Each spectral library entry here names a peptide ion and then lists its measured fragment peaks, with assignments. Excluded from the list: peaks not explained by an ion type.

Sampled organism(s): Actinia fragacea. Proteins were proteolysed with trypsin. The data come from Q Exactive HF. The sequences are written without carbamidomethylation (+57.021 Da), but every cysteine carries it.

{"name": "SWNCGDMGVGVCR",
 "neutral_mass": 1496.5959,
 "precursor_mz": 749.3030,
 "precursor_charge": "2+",
 "mass": [1224.49,1207.45,1110.45,950.41,893.39,778.37,647.32,612.74,491.24,388.16,335.15,275.08,274.12,247.08,246.12,175.12,133.04],
 "I": [83,13,67,100,23,80,79,15,82,17,26,20,62,12,84,26,15],
 "ion": ["y11","y11-NH3","y10","y9","y8","y7","y6","y11++","y4","b3","y2","int NC","b2","int NC-CO","a2","y1","imm C(cam)"]}
Posterior probability: 0.99

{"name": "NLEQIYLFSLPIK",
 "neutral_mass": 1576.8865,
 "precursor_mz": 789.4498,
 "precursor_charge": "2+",
 "mass": [1350.77,1221.72,1093.66,980.57,817.51,704.43,557.36,485.23,470.33,371.19,357.25,357.17,353.18,277.15,260.20,258.11,243.13,240.10,228.13,211.14,211.11,200.14,183.15,147.11,136.07,130.09,129.10,120.08,102.05],
 "I": [19,23,28,66,25,27,24,22,16,10,84,41,9,9,13,14,14,9,69,10,14,100,13,24,27,7,8,16,16],
 "ion": ["y11","y10","y9","y8","y7","y6","y5","b4","y4","int LEQ","y3","b3","int LEQ-H2O","int IY","y2","int EQ","int LE","int EQ-H2O","b2","int LP","b2-NH3","a2","int LP-CO","y1","imm Y","y1-NH3","y1-H2O","imm F","imm E"]}
Posterior probability: 0.99

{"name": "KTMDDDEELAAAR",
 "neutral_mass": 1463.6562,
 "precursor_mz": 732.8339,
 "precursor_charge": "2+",
 "mass": [1336.57,1318.55,1290.54,1235.52,1104.48,1087.46,989.45,964.36,874.43,835.31,759.40,741.39,724.32,723.83,706.27,630.36,591.25,501.31,476.22,459.19,388.23,361.19,348.12,317.19,246.16,230.15,213.12,212.14,185.13,175.12,158.09,104.05,101.11],
 "I": [100,19,5,89,49,4,48,4,38,4,32,3,33,24,11,16,7,22,15,3,17,3,4,8,7,15,7,8,4,24,6,4,15],
 "ion": ["y12","y12-H2O","b12","y11","y10","y10-NH3","y9","b8","y8","b7","y7","y7-H2O","p-NH3++","p-H2O++","b6","y6","b5","y5","b4","b4-NH3","y4","b3","int TMD","y3","y2","b2","b2-NH3","b2-H2O","int LA","y1","y1-NH3","imm M","a1"]}
Posterior probability: 0.99

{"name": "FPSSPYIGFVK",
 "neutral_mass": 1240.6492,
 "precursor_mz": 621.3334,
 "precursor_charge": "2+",
 "mass": [1094.58,997.53,979.52,910.50,849.41,823.47,726.41,677.36,578.29,563.35,547.79,450.27,446.75,431.23,412.24,374.21,272.12,261.12,254.11,246.18,245.13,217.13,185.09,175.07,167.08,157.10,147.11,147.08,136.08,130.09,129.10,120.08],
 "I": [17,93,9,52,9,70,12,11,12,18,32,28,13,8,15,10,14,13,26,17,34,41,27,42,15,22,29,39,20,17,23,100],
 "ion": ["y10","y9","y9-H2O","y8","b8","y7","y6","int PYIGFV","int PYIGF","y5","y10++","y4","y8-H2O++","int PYIG","y7++","int PYI","int PSS","int PY","int PSS-H2O","y2","b2","a2","int PS","int SS","int PS-H2O","int PS-CO","y1","int SS-CO","imm Y","y1-NH3","y1-H2O","imm F"]}
Posterior probability: 0.99